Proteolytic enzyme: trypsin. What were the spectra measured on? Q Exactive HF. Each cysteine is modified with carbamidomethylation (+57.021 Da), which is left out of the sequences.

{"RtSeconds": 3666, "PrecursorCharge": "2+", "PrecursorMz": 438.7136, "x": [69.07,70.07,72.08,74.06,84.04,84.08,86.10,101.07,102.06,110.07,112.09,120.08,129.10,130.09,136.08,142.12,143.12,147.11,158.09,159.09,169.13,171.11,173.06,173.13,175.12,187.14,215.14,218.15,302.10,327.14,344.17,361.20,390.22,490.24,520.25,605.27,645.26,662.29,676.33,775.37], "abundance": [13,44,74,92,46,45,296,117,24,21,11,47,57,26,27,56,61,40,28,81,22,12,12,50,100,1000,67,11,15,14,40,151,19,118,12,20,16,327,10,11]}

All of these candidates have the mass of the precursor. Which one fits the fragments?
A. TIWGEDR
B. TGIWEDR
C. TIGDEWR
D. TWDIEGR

C; TIGDEWR.

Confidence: 0.99
Interpreted peaks: 187.14: a2; 662.29: y5; 86.10: imm. L/I; 361.20: y2; 490.24: y3; 175.12: y1; 74.06: a1; 159.09: imm. W; 215.14: b2; 143.12: IG-CO internal; 84.04: imm. E-H2O; 344.17: y2-NH3; 158.09: y1-NH3; 102.06: imm. E; 605.27: y4; 645.26: y5-NH3; 302.10: GDE internal; 171.11: IG internal; 173.06: GD internal; 775.37: y6; 112.09: imm. R-NH3